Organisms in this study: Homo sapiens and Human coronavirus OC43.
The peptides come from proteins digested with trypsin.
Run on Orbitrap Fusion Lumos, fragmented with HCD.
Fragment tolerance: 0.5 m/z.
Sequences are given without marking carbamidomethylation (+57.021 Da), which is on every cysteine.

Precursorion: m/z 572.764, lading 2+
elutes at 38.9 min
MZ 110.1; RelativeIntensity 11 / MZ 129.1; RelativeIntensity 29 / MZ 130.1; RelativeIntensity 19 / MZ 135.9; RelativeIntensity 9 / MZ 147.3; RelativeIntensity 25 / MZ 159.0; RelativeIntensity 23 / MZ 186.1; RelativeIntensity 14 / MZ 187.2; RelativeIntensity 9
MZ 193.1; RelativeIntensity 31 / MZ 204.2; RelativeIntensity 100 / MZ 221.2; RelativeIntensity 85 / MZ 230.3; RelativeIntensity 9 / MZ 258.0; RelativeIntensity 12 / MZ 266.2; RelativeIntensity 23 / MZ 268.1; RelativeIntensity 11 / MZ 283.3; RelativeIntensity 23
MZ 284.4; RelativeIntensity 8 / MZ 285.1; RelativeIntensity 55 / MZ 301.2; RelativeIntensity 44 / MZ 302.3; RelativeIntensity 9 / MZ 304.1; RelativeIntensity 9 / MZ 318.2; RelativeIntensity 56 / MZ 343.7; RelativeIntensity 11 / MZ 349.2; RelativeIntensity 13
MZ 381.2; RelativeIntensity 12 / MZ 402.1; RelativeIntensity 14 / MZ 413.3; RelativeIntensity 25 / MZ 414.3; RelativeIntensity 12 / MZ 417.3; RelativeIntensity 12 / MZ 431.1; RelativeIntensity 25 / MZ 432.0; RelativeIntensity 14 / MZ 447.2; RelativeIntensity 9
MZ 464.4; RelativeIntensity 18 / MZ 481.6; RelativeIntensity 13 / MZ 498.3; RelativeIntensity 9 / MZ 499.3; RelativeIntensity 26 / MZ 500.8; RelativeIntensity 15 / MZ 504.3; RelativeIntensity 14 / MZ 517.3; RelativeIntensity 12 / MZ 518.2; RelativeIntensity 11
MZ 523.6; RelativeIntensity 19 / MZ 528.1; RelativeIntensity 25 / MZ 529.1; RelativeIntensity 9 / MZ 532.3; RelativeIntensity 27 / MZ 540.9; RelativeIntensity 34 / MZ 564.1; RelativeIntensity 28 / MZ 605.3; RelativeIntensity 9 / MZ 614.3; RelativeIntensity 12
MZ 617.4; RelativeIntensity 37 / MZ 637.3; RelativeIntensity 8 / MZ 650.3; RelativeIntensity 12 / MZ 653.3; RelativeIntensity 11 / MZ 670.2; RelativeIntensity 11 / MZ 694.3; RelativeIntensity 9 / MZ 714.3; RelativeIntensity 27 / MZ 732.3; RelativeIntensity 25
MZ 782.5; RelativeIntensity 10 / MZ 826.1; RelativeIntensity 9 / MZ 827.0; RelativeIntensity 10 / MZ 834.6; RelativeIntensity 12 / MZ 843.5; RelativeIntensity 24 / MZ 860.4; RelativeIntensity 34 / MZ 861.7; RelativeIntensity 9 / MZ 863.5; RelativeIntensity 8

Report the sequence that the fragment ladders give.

Precursor neutral mass is 1143.513 Da (m/z 572.764, charge state 2+).

y fragments, read from the C-terminus, starting with one water and one proton (19.018):
y1 147.3: +128.3 = K/Q
y2 204.2: +56.9 = G
y3 318.2: +114.0 = N
y5 617.4: +299.2 = a gap that fits L/I + W (order open)
y6 732.3: +114.9 = D
y7 860.4: +128.1 = K/Q
Remaining mass between the last y ion and MH+: 284.1 = a gap that fits F + H, or H + M(+15.99), or K/Q + R (order open)

Reading from the N-terminal end, the b series starts at a proton (1.007):
b2 285.1: +284.1 = a gap that fits F + H, or H + M(+15.99), or K/Q + R (order open)
b4 528.1: +243.0 = a gap that fits D + K/Q, or E + N, or G + W, or R + S (order open)
b5 714.3: +186.2 = W

The complement of y 318.2 lies 113.0 from b 714.3: L/I

That gives <284.1>(K/Q)DWLNG(K/Q); these steps do not settle the rest. Each L may be isoleucine.

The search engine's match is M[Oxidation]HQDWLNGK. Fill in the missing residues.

- M[Oxidation]H: calculated 284.094, observed 284.1
Calculated mass 1143.513 Da; observed 1143.513 Da.

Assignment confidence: 0.99
Matched peaks:
| m/z | ion |
|---|---|
| 147.3 | y1 |
| 204.2 | y2 |
| 318.2 | y3 |
| 617.4 | y5 |
| 732.3 | y6 |
| 860.4 | y7 |
| 499.3 | y8(2+) |
| 285.1 | b2 |
| 528.1 | b4 |
| 714.3 | b5 |
| 129.1 | y1-H2O |
| 186.1 | y2-H2O |
| 301.2 | y3-NH3 |
| 413.3 | b3 or y4-H2O |
| 110.1 | imm. H |
| 159.0 | imm. W |
| 529.1 | b4 iso1 |